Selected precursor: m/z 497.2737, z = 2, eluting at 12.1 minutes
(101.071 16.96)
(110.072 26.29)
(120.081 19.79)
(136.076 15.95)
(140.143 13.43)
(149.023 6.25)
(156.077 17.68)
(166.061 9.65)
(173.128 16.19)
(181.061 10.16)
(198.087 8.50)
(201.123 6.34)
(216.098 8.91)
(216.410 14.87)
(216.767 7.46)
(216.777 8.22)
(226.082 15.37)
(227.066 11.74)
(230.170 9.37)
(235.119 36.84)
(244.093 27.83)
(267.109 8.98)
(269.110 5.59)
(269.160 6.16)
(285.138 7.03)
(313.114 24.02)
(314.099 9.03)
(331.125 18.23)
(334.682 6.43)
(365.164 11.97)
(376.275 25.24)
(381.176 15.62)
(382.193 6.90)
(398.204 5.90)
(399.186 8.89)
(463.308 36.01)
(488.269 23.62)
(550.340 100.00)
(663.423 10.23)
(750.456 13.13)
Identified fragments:
376.275: y1
463.308: y2
550.340: y3
663.423: y4
750.456: y5
244.093: b2
331.125: b3
226.082: b2-H2O
227.066: b2-NH3
313.114: b3-H2O
314.099: b3-NH3
101.071: a1
216.098: a2
488.269: precursor-H2O 2+
173.128: SI-CO internal
201.123: SI internal
230.170: cleaved tag
Proposed sequence: QDSISSK(tmt)
Assignment confidence: very strong, 99%
Runners-up: n/a
Calculated monoisotopic mass: 992.5341 Da; Share of listed intensity explained: 57%; Backbone bonds with an ion: 5 of 6

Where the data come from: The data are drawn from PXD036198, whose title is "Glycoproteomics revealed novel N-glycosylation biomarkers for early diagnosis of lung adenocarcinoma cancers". Sample from Homo sapiens. Sample details: material: blood plasma; extract: HILIC-enriched N-glycopeptides, deglycosylated with PNGase F; mixed groups: stage I lung adenocarcinoma and healthy controls. Protease for the digest: trypsin. Recorded with HCD fragmentation (instrument: Q Exactive HF).